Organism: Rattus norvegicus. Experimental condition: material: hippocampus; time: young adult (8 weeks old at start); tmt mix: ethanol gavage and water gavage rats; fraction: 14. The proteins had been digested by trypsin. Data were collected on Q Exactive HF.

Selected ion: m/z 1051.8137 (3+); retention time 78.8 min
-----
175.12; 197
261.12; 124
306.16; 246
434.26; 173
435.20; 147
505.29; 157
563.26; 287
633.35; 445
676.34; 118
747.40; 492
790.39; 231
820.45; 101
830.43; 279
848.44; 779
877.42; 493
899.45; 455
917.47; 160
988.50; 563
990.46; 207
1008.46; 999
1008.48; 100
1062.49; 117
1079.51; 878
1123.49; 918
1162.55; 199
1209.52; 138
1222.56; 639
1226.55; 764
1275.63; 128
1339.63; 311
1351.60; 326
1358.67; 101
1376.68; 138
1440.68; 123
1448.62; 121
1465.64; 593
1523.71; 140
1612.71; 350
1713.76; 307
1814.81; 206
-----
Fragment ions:
mz,ion
1008.46,y8
1123.49,y9
1079.51,b7
848.44,b5
1226.55,b8
1222.56,y10
1465.64,y12
877.42,y7
747.40,b4
633.35,b3
1612.71,y13
1351.60,y11
1339.63,b9
1713.76,y14
563.26,y4
830.43,b5-H2O
306.16,y2
790.39,y6
990.46,b6-H2O
1814.81,y15
1162.55,b8-CH4SO
175.12,y1
434.26,b1
505.29,b2
435.20,y3
1523.71,b11-H2O
1376.68,b10-CH4SO
1209.52,b8-NH3
1275.63,b9-CH4SO
1440.68,b10
1448.62,y12-NH3
676.34,y5
1062.49,b7-NH3
820.45,a5
1008.48,b6
Leading candidate: [TMTpro]-EAQNTC[Carbamidomethyl]AM[Oxidation]LTTFNEVDMSNIQEMR
ID confidence: 0.99
Also possible: -
Chemical formula: C122[13C]7H210N34[15N]2O47S4
Share of listed intensity explained: 89%
Cleavages seen: 23 of 23
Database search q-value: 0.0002
Neutral mass: 3152.419 Da